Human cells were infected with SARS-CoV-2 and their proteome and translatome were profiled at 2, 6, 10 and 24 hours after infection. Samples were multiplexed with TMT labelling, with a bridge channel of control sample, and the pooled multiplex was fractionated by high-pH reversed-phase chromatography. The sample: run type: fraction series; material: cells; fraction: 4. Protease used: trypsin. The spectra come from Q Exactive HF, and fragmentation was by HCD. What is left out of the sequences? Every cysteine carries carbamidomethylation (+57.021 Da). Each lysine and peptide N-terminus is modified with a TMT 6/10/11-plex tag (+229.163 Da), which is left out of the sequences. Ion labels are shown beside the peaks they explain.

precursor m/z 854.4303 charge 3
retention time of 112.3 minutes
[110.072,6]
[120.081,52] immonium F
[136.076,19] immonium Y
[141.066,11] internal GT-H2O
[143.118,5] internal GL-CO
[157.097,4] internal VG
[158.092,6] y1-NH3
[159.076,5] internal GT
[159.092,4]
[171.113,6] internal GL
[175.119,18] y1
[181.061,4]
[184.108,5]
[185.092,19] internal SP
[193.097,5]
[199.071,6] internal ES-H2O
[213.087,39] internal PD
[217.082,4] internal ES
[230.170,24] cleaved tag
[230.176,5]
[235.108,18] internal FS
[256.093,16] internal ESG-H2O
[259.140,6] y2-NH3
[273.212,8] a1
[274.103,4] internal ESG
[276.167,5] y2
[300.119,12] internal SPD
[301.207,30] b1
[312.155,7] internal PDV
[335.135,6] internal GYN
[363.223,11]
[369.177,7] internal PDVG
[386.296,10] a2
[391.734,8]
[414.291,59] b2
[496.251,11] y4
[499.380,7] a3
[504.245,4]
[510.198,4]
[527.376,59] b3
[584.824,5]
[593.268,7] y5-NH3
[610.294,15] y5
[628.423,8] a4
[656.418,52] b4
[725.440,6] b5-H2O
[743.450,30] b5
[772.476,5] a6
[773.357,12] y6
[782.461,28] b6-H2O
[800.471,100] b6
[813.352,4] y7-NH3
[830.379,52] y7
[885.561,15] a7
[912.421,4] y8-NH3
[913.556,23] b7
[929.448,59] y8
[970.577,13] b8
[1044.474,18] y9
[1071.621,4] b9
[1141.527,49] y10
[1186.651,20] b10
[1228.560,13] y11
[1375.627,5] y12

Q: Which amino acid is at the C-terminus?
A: R (arginine).

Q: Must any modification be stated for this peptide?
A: None.

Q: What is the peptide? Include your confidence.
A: ALIESGLGTDFSPDVGYNGYTR, secure

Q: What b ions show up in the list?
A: b1, b2, b3, b4, b5, b6, b7, b8, b9 and b10.

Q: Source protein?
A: Presequence protease, mitochondrial (PITRM1, Q5JRX3), residues 364 to 385.